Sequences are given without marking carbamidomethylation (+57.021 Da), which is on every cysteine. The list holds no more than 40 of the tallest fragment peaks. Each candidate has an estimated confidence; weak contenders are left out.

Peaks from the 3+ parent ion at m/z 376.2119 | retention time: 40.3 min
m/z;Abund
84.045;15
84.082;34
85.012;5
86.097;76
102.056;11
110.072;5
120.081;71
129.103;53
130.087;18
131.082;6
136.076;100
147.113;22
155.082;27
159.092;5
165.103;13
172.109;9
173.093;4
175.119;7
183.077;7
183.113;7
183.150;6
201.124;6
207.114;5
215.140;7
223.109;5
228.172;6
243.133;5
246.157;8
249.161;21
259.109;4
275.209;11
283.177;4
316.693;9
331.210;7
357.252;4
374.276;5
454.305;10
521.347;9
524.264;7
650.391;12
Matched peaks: imm(E-H2O) = 84.045, imm(K-NH3) = 84.082, imm(L/I) = 86.097, a1 = 102.056, imm(F) = 120.081, y1-H2O = 129.103, y1-NH3 = 130.087, imm(Y) = 136.076, y1 = 147.113, a2 = 173.093, b2-H2O = 183.077, IE-CO internal = 215.140, VK internal = 228.172, IE internal = 243.133, y2 = 275.209, y5-H2O^2 = 316.693, y3-NH3 = 357.252, y3 = 374.276, y4 = 521.347, y5 = 650.391
Best hit: EAYIEFVKK, very strong
Precursor error: +6.1 ppm
Explained intensity: 74%
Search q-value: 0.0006
Observed mass: 1125.614 Da
Order not fixed by the main ion series: E1-I4

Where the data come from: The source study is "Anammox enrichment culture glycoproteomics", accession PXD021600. The study covers Candidatus Kuenenia stuttgartensis and Candidatus Brocadia sapporoensis. Sample conditions: material: enrichment culture biomass. Protein cleavage by trypsin. The fragmentation method was HCD, and the measurements were made on Q Exactive.